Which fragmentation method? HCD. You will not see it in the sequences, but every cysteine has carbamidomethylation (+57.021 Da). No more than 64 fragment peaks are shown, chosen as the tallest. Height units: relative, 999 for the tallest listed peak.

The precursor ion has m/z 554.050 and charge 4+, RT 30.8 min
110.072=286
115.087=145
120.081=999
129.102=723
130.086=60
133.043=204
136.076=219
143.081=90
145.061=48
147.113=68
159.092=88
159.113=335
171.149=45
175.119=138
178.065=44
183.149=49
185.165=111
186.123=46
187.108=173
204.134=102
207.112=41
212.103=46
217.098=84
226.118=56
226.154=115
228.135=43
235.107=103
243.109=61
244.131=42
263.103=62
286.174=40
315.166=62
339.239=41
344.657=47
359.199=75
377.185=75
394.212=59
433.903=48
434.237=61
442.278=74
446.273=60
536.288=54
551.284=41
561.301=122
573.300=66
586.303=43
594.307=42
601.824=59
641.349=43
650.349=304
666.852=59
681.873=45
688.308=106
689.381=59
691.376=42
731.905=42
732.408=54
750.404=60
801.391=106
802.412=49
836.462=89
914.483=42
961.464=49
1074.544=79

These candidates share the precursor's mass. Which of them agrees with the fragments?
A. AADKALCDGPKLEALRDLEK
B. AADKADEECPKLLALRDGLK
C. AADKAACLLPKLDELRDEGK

AADKAACLLPKLDELRDEGK, listed as C.

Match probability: 90%
Fragment assignments:
- a2, 115.087
- y1-H2O, 129.102
- y1-NH3, 130.086
- imm(C(cam)), 133.043
- b2, 143.081
- y1, 147.113
- y2-H2O, 186.123
- y2-NH3, 187.108
- y2, 204.134
- y3-H2O, 315.166
- int. LPK, 339.239
- b7++, 344.657
- y6++, 359.199
- y11+++, 433.903
- y11+++ M+1, 434.237
- y19++++, 536.288
- y10++, 601.824
- y11-H2O++, 641.349
- y11++, 650.349
- b7, 688.308
- b8, 801.391
- b9, 914.483
- y8, 961.464
- y9, 1074.544